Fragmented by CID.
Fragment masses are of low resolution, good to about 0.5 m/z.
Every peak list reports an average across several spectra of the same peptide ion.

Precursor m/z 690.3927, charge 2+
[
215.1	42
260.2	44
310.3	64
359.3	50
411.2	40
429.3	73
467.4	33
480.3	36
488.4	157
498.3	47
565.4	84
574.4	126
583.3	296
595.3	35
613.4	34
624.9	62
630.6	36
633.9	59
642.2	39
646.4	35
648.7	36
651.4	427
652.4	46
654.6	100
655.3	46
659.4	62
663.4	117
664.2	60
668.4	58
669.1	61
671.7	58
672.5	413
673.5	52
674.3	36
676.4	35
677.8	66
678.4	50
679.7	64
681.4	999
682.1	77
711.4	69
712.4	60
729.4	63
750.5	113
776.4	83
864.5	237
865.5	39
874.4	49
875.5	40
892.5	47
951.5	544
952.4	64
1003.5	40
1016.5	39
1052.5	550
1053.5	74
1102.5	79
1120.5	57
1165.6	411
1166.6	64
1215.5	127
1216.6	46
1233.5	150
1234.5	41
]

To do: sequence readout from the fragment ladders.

Neutral mass 1378.771 Da (precursor m/z 690.3927, 2+).

y series (read from the C-terminus; start 19.018, water plus a proton):
y2 260.2: +241.2 = a gap that could be K/Q + L/I
y3 359.3: +99.1 = V
y4 488.4: +129.1 = E
y5 651.4: +163.0 = Y
y6 750.5: +99.1 = V
y7 864.5: +114.0 = N
y8 951.5: +87.0 = S
y9 1052.5: +101.0 = T
y10 1165.6: +113.1 = L/I
Subtracting the last y ion from MH+: 214.2 = a gap that could be D + V, or L/I + T

b ladder, starting at 1.007 for a proton, read from the N-terminus:
b2 215.1: +214.1 = a gap that could be D + V, or L/I + T
b4 429.3: +214.2 = a gap that could be D + V, or L/I + T
b(n) 729.4: +300.1 = a gap that could be H + Y, or N + W
b(n) 892.5: +163.1 = Y
b(n) 1120.5: +228.0 = a gap that could be D + L/I, or E + V, or M + P, or N + N
b(n) 1233.5: +113.0 = L/I
(MH+ - H2O) less the final b ion: 128.3 = K/Q

Reading, N- to C-terminus: [gap 214.1]LTSNVYEVL(K/Q) (unresolved stretches are given as masses). Read L as L or I.

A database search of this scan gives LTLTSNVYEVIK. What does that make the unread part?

LT accounts for the 214.1 gap (calc. 214.132).
Peptide mass: 1378.771 Da (calculated).

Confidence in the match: firm
Peak annotations: 260.2 [y2], 359.3 [y3], 488.4 [y4], 651.4 [y5], 750.5 [y6], 864.5 [y7], 951.5 [y8], 1052.5 [y9], 1165.6 [y10], 583.3 [y10²⁺], 633.9 [y11²⁺], 215.1 [b2], 429.3 [b4], 729.4 [b7], 892.5 [b8], 1120.5 [b10], 1233.5 [b11], 574.4 [y10-H2O²⁺], 310.3 [b3-H2O], 411.2 [b4-H2O], 498.3 [b5-H2O], 613.4 [b6-NH3], 711.4 [b7-H2O], 874.4 [b8-H2O], 1003.5 [b9-H2O], 1102.5 [b10-H2O], 681.4 [parent-H2O²⁺], 652.4 [y5 13C], 865.5 [y7 13C], 952.4 [y8 13C], 1053.5 [y9 13C], 1166.6 [y10 13C], 1234.5 [b11 13C]